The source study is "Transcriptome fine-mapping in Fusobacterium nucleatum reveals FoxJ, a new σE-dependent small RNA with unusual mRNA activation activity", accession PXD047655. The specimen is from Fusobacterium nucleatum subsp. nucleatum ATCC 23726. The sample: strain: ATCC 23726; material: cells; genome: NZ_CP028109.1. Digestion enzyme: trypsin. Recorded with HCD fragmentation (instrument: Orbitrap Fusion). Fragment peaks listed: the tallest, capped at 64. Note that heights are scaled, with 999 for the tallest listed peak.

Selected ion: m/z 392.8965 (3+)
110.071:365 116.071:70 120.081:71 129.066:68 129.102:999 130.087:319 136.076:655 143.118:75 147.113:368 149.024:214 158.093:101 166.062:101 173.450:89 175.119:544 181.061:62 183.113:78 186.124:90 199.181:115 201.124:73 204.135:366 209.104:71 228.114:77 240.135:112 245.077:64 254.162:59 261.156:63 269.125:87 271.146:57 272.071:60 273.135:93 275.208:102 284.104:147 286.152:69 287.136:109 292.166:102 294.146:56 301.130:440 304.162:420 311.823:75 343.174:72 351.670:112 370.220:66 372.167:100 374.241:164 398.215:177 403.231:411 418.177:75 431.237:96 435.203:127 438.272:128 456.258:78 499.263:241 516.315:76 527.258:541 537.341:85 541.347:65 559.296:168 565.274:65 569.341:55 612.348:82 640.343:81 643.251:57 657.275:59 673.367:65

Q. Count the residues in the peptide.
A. Residues: 10.

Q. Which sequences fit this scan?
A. RPSGEIVYKK
ID confidence: 0.99

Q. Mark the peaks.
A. 129.102 [y1-H2O], 130.087 [y1-NH3], 136.076 [imm Y], 147.113 [y1], 254.162 [b2], 275.208 [y2], 370.220 [a4], 398.215 [b4], 438.272 [y3], 499.263 [a5], 527.258 [b5], 537.341 [y4], 612.348 [a6], 640.343 [b6]

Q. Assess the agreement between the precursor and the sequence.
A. Against the calculated m/z of 392.8960, the error is +1.2 ppm.

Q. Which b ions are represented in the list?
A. b2, b4, b5 and b6.

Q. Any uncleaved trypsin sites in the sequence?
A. 1, after K9.

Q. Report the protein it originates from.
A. DUF1385 domain-containing protein (HMPREF0397_0943, D5RCK8), residues 31 to 40.